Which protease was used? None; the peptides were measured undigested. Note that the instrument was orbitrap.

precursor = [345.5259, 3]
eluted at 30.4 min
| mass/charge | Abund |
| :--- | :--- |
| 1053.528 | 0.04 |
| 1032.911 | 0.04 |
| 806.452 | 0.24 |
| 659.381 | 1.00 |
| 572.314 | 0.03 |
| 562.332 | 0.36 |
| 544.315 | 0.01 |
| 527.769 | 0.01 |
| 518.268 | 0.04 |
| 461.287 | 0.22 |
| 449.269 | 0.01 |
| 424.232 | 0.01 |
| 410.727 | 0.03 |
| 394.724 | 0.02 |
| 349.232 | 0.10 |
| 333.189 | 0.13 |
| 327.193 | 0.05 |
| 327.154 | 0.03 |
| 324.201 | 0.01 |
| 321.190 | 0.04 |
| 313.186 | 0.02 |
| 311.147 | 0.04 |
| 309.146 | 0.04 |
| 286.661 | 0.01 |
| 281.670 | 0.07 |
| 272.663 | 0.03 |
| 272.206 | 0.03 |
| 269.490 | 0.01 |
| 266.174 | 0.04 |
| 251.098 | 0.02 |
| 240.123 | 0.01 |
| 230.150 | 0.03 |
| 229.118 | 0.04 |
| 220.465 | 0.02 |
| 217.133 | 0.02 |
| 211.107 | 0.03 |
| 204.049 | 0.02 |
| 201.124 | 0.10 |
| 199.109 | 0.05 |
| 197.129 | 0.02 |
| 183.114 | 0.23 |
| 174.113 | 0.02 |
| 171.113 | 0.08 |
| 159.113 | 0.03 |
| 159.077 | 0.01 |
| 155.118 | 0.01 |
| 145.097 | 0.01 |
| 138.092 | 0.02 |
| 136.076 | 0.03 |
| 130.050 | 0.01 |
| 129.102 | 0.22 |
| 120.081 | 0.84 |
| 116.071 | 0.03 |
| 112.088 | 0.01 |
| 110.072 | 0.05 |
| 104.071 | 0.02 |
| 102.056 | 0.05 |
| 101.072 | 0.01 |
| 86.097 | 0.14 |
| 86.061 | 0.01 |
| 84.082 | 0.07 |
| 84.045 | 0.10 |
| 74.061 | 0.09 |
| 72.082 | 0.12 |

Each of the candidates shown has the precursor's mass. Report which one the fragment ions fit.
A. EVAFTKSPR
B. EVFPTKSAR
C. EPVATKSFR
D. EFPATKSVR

The answer is B.

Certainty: 99%
Peak identities:
m/z 659.381: y6
m/z 120.081: F immonium
m/z 562.332: y5
m/z 806.452: y7
m/z 461.287: y4
m/z 333.189: y3
m/z 72.082: V immonium
m/z 84.045: E-H2O immonium
m/z 201.124: a2
m/z 74.061: T immonium
m/z 171.113: PT-CO internal
m/z 281.670: y5++
m/z 84.082: K-NH3 immonium
m/z 199.109: PT internal
m/z 102.056: a1
m/z 229.118: b2
m/z 321.190: y6-H2O++
m/z 211.107: b2-H2O
m/z 272.663: y5-H2O++
m/z 230.150: TK internal
m/z 394.724: y7-H2O++
m/z 220.465: y6+++
m/z 112.088: R-NH3 immonium
m/z 544.315: y5-H2O
m/z 159.077: SA internal
m/z 269.490: y7+++